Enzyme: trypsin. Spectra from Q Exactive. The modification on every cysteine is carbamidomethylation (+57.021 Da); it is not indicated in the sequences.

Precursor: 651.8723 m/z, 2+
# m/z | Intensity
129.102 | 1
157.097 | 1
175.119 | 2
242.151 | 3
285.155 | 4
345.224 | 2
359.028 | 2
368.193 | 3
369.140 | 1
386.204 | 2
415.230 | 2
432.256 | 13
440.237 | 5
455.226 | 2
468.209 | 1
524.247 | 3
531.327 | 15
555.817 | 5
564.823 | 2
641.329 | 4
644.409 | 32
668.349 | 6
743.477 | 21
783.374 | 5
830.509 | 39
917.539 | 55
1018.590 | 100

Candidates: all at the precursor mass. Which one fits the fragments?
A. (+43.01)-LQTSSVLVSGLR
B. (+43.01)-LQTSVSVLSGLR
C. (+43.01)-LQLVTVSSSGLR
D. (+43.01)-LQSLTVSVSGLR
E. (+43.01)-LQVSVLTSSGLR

A
Matched b and y ion counts: 12 for A, 10 for B, 6 for C, 7 for D and 6 for E.

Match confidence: 90%
Fragment matches: 129.102 a1; 157.097 b1; 175.119 y1; 285.155 b2; 345.224 y3; 368.193 b3-H2O; 386.204 b3; 415.230 y4-NH3; 432.256 y4; 455.226 b4-H2O; 531.327 y5; 564.823 y11-H2O²⁺; 641.329 b6-H2O; 644.409 y6; 743.477 y7; 830.509 y8; 917.539 y9; 1018.590 y10